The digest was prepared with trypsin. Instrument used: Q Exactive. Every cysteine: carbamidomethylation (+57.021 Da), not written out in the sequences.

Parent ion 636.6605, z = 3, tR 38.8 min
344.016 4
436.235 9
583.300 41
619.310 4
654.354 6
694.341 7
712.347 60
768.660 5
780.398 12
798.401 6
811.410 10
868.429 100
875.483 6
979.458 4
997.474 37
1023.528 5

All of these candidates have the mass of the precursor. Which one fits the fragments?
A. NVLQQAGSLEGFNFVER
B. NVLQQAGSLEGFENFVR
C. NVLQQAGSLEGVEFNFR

Answer: C
The counts of b and y ions that match are 5 for A, 5 for B and 8 for C.

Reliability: 99%
Fragment assignments:
- 868.429: y7
- 712.347: y5
- 583.300: y4
- 997.474: y8
- 780.398: b8-H2O
- 811.410: y6
- 436.235: y3
- 694.341: b7-NH3
- 798.401: b8
- 654.354: b6
- 1023.528: b10-NH3
- 979.458: y8-H2O